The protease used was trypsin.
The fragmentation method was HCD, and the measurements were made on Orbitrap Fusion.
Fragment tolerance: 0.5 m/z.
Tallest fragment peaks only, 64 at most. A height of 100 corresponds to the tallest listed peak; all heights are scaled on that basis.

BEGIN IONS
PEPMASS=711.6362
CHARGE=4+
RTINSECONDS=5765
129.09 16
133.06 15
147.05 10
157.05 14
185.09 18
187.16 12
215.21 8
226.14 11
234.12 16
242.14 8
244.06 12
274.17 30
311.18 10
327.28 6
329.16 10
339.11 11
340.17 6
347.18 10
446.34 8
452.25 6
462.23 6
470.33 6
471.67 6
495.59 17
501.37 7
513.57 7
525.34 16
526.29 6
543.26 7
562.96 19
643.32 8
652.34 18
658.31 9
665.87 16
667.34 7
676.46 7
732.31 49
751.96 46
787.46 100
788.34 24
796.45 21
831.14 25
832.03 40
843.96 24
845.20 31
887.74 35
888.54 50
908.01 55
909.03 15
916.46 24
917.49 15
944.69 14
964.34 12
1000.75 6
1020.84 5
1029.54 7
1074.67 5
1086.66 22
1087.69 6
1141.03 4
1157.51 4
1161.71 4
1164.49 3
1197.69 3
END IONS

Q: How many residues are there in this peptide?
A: Residues: 27.

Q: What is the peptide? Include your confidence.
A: RNPFHPFATFDTAALAGLALGQTVLSK
Certainty: very strong

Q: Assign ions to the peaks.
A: 147.05: y1, 234.12: y2, 347.18: y3, 446.34: y4, 274.17: y5++, 732.31: y7, 845.20: y8, 916.46: y9, 1029.54: y10, 1086.66: y11, 1157.51: y12, 888.54: y18++, 185.09: b3++, 652.34: b5, 665.87: b11++, 751.96: b13++, 787.46: b14++, 525.34: b14+++, 843.96: b15++, 562.96: b15+++, 908.01: b17++, 964.34: b18++, 643.32: b18+++, 329.16: y3-H2O, 658.31: y6-NH3, 1197.69: b10-H2O, 129.09: a1 or y1-H2O, 917.49: y9 isotope, 1087.69: y11 isotope

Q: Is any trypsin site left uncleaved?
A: Cleavage was missed after R1, for a total of 1.

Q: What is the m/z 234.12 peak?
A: The ion observed at m/z 234.12 is y2. It represents the last 2 residues (SK), charge 1+.

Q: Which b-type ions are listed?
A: b3, b5, b11, b13, b14, b15, b17 and b18.